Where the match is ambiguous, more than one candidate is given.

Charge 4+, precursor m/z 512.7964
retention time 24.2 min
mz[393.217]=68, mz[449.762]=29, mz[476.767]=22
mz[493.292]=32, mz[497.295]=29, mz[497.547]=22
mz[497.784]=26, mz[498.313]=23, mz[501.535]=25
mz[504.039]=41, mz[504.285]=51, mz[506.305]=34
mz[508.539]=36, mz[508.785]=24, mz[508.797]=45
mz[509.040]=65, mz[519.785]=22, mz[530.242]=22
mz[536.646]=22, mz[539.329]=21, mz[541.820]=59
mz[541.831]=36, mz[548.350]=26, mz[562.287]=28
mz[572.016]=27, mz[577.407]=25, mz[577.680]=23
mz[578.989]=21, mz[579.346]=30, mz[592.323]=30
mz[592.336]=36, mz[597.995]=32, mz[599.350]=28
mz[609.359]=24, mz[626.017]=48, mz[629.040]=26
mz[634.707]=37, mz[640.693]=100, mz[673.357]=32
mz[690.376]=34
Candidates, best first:
* KKGERADLIAYLKKATNE (prob. 99%)
Mass error: +6.8 ppm; Backbone bonds with an ion: 9 of 17; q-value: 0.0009; Protein: Cytochrome c, somatic (Cycs, P62897); Location: 88-105; Precursor neutral mass: 2047.156 Da; Residues whose order the peaks leave open: E4-D7, Y11-L12, K14-E18
Marked peaks:
mz[393.217]=68 (b7^2), mz[449.762]=29 (b8^2), mz[476.767]=22 (?)
mz[493.292]=32 (?), mz[497.295]=29 (b9-H2O^2), mz[497.547]=22 (?)
mz[497.784]=26 (?), mz[498.313]=23 (?), mz[501.535]=25 (?)
mz[504.039]=41 (?), mz[504.285]=51 (?), mz[506.305]=34 (b9^2)
mz[508.539]=36 (parent-NH3^4), mz[508.785]=24 (?), mz[508.797]=45 (?)
mz[509.040]=65 (?), mz[519.785]=22 (?), mz[530.242]=22 (?)
mz[536.646]=22 (?), mz[539.329]=21 (?), mz[541.820]=59 (b10^2)
mz[541.831]=36 (?), mz[548.350]=26 (?), mz[562.287]=28 (y5)
mz[572.016]=27 (?), mz[577.407]=25 (?), mz[577.680]=23 (?)
mz[578.989]=21 (y15^3), mz[579.346]=30 (?), mz[592.323]=30 (?)
mz[592.336]=36 (?), mz[597.995]=32 (y16^3), mz[599.350]=28 (?)
mz[609.359]=24 (?), mz[626.017]=48 (?), mz[629.040]=26 (?)
mz[634.707]=37 (?), mz[640.693]=100 (y17^3), mz[673.357]=32 (y6-NH3)
mz[690.376]=34 (y6)

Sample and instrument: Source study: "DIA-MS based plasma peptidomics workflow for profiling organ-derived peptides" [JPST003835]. Sample source (organism): Mus musculus. Recorded for this sample: material: liver; extract: endogenous peptide extract. Digestion enzyme: none used. The instrument was timsTOF HT.